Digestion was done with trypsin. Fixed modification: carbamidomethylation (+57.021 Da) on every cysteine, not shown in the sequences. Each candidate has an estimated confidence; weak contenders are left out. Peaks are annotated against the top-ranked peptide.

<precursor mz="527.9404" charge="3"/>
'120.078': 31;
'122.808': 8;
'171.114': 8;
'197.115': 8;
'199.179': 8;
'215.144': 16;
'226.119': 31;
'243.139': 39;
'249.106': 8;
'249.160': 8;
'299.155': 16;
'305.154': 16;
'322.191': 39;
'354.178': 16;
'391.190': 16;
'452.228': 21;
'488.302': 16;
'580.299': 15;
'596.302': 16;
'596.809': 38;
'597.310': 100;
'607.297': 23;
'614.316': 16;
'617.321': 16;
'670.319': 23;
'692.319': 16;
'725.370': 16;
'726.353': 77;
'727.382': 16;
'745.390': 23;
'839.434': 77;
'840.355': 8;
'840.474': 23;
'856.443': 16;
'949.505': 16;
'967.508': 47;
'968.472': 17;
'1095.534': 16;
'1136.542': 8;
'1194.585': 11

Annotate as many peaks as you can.
322.191 → y2 +FR
597.310 → y4 +QF
299.155 → y4²⁺
726.353 → y5 +E
839.434 → y6 +L
967.508 → y7 +Q
596.809 → y9²⁺ +PQ
856.443 → b7
305.154 → y2-NH3
452.228 → y3-NH3
580.299 → y4-NH3
949.505 → y7-H2O
725.370 → b6-H2O
968.472 → b8-NH3
1095.534 → b9-H2O
226.119 → int(PQ)
354.178 → int(PQQ)
596.302 → int(PQQLE)
120.078 → imm(F)

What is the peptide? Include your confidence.
ELFPQQLEQFFR
Posterior probability: 0.99
Close rivals: nothing close

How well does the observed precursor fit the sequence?
Theory gives m/z 527.9402; the error is then +0.4 ppm.

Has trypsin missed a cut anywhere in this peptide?
Missed cleavages: none.

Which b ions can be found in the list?
b7.

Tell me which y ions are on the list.
y2, y4, y5, y6, y7 and y9.